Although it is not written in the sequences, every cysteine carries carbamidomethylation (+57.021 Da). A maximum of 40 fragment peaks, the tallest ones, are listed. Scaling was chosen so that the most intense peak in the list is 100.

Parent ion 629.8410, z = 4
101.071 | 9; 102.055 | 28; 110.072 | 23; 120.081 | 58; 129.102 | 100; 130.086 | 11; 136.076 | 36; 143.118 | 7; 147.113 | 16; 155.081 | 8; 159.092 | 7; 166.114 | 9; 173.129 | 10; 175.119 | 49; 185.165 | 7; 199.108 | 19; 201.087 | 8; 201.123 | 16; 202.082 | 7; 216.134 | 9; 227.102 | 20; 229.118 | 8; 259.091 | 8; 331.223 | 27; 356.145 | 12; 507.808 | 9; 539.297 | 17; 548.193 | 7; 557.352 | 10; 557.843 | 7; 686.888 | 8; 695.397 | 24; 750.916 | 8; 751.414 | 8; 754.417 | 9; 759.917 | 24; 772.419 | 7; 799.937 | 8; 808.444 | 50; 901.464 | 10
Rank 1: SKKVEEAEPEEFVVEKVLDRR 90%
Modified residues: none; Chemical formula: C110H182N30O37; Source protein: Chromobox protein homolog 3 (CBX3, Q13185); Residues: 19-39; Taxon: Homo sapiens; Precursor neutral mass: 2515.335 Da
Identified fragments: 175.119 is y1, 331.223 is y2, 166.114 is y2^2+, 507.808 is y8^2+, 695.397 is y11^2+, 759.917 is y12^2+, 808.444 is y13^2+, 539.297 is y13^3+, 216.134 is b2, 772.419 is b7, 901.464 is b8, 686.888 is y11-NH3^2+, 750.916 is y12-H2O^2+, 799.937 is y13-NH3^2+, 199.108 is b2-NH3, 201.087 is EA internal, 201.123 is VE-CO internal, 227.102 is EP internal, 229.118 is VE internal, 259.091 is EE internal, 356.145 is EPE internal, 102.055 is immonium E, 120.081 is immonium F, 751.414 is y12-H2O^2+ 13C

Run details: Organism: Homo sapiens. Sample conditions: material: peripheral blood mononuclear cells; treatment: untreated control; extract: nuclear proteins; method: Q Exactive LC-MS/MS. Proteins were cut into peptides with trypsin. For these spectra the fragmentation method was HCD.